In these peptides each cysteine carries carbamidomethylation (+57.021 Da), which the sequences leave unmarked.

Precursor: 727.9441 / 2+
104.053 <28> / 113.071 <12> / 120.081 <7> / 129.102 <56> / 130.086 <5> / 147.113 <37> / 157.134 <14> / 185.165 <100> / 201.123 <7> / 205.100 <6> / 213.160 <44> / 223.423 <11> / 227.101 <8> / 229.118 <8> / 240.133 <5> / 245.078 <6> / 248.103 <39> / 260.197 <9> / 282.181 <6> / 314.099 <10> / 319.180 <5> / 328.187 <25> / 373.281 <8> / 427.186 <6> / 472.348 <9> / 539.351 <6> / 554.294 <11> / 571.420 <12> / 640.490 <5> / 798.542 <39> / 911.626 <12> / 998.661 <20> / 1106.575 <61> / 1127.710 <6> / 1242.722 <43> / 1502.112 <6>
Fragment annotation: y1-H2O at 129.102, y1-NH3 at 130.086, y1 at 147.113, a2 at 185.165, internal SL at 201.123, b2 at 213.160, internal LD at 229.118, internal DE at 245.078, y2 at 260.197, b3 at 328.187, y3 at 373.281, y4 at 472.348, y5 at 571.420, y7 at 798.542, y8 at 911.626, y9 at 998.661, y10 at 1127.710, y11 at 1242.722
Putative peptide: VLDESLGK[+42.0106]VVLIK
How sure: probable
Could also be: none
Molecular formula: C67H119N15O20
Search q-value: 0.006
Stretches of unproven order: V1-L2, G7-K8

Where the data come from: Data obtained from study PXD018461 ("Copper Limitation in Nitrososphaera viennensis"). The sample material stems from Nitrososphaera viennensis EN76. The digest was prepared with trypsin. What were the spectra measured on? Q Exactive Plus. Charge deconvolution was applied to those fragments whose charge was readable.